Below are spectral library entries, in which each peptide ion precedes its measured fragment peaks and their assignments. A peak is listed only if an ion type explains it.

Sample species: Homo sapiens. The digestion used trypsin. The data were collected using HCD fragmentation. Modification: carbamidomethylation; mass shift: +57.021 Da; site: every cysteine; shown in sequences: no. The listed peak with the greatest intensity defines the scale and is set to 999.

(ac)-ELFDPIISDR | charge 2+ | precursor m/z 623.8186
(102.054, 65) imm E
(120.081, 215) imm F
(144.065, 205) a1
(175.120, 100) y1
(257.149, 674) a2
(263.103, 65) int FD
(267.134, 105) b2-H2O
(285.144, 386) b2
(350.703, 172) y6²⁺
(377.179, 107) y3
(432.217, 49) b3
(490.262, 120) y4
(547.240, 54) b4
(700.398, 999) y6
(815.426, 474) y7
(962.493, 567) y8
ID confidence: 99%

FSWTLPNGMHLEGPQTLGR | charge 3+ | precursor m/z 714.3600
(159.092, 999) imm W
(175.119, 278) y1
(207.113, 95) a2
(537.221, 83) int PNGMH
(554.299, 65) y10²⁺
(650.308, 71) int PNGMHL
(671.384, 62) y6
(705.348, 66) y13²⁺
(728.407, 307) y7
(745.368, 101) y14-NH3²⁺
(753.874, 749) y14²⁺
(810.413, 247) y15²⁺
(857.450, 269) y8
(970.538, 342) y9
(1107.591, 203) y10
(1506.745, 67) y14
ID confidence: 99%

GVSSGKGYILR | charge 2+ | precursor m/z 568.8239
(129.102, 864) a2
(157.097, 319) b2
(169.097, 58) int VS-H2O
(175.119, 472) y1
(186.123, 155) int GK
(187.108, 644) int VS
(226.119, 70) b3-H2O
(227.175, 29) int IL
(244.129, 90) b3
(288.202, 34) y2
(313.151, 67) b4-H2O
(360.189, 31) int SSGK
(370.174, 36) b5-H2O
(375.237, 80) y6²⁺
(401.287, 79) y3
(403.746, 105) y7²⁺
(447.263, 315) y8²⁺
(481.773, 69) b10²⁺
(490.780, 999) y9²⁺
(540.313, 83) y10²⁺
(559.820, 150) parent-H2O²⁺
(564.347, 92) y4
(621.372, 763) y5
(749.465, 147) y6
(806.495, 397) y7
(893.522, 360) y8
(963.527, 34) y9-NH3
(980.551, 735) y9
ID confidence: 99%

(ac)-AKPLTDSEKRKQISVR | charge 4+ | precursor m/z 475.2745
(101.071, 33) imm Q
(102.055, 111) imm E
(114.054, 62) b1
(175.118, 122) y1
(183.148, 544) int PL-CO
(201.122, 37) int IS
(211.144, 214) int PL
(215.138, 63) int LT
(312.188, 29) int PLT
(361.216, 69) y3
(410.912, 400) y10³⁺
(414.986, 34) y14⁴⁺
(427.216, 112) int PLTD
(443.778, 91) y7²⁺
(452.280, 67) b4
(471.019, 66) parent-NH3⁴⁺
(471.270, 91) parent-NH3⁴⁺ iso1
(482.935, 110) y12³⁺
(507.828, 320) y8²⁺
(520.630, 80) y13³⁺
(552.982, 835) y14³⁺
(572.345, 82) y9²⁺
(595.679, 34) y15³⁺
(607.352, 33) y10-NH3²⁺
(615.865, 416) y10²⁺
(664.863, 33) y11-NH3²⁺
(673.377, 311) y11²⁺
(714.899, 127) y12-H2O²⁺
(715.395, 145) y12-H2O²⁺ iso1
(723.901, 999) y12²⁺
(771.430, 74) y13-H2O²⁺
(780.444, 407) y13²⁺
(828.965, 87) y14²⁺
ID confidence: 99%

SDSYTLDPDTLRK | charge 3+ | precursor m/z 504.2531
(129.102, 498) y1-H2O
(130.087, 207) y1-NH3
(136.076, 892) imm Y
(147.113, 406) y1
(175.071, 292) a2
(187.144, 331) int TL-CO
(197.129, 95) int TL-H2O
(201.124, 347) int LD-CO
(203.066, 517) b2
(215.139, 157) int TL
(223.108, 366) int SY-CO
(229.118, 104) int LD
(237.124, 76) int YT-CO
(251.103, 152) int SY
(265.119, 66) int YT
(272.088, 108) b3-H2O
(290.098, 92) b3
(330.167, 141) int TLD
(352.150, 105) int SYT
(356.211, 94) y6-H2O²⁺
(365.217, 566) y6²⁺
(422.729, 85) y7²⁺
(517.348, 247) y4
(529.795, 165) y9²⁺
(632.368, 125) y5
(654.838, 75) y11²⁺
(729.425, 999) y6
(844.451, 220) y7
(957.529, 77) y8
ID confidence: 99%